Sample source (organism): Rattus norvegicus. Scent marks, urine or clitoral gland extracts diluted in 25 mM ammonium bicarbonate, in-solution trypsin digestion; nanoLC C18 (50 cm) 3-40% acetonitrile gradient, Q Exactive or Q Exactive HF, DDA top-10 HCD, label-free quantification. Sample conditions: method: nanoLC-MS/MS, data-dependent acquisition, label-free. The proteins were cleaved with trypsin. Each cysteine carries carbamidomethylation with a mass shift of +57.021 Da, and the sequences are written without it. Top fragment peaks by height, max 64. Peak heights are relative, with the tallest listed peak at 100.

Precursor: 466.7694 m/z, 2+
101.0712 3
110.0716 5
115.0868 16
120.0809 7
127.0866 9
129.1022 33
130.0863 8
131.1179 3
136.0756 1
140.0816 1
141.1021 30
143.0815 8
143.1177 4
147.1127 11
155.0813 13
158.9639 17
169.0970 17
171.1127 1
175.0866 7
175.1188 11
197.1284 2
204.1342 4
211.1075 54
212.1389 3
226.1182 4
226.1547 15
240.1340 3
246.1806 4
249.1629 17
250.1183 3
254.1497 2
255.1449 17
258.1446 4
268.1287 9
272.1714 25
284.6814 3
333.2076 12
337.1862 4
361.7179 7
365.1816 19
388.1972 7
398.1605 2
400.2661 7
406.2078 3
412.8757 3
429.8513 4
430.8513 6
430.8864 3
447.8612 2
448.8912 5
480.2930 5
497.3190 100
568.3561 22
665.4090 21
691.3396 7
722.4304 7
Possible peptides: {"[Gln->pyro-Glu]-QVPQKPPR": 0.55, "[Gln->pyro-Glu]-QVPQPKPR": 0.30, "something unlisted": 0.15}
The peaks leave doubt about the order of one residue pair.
Fragment matches (best match): Imm-Q at 101.0712, y1 at 175.1188, b2 at 211.1075, y4++ at 249.1629, y2-NH3 at 255.1449, y2 at 272.1714, y6++ at 361.7179, y4-NH3 at 480.2930, y4 at 497.3190, y6 at 722.4304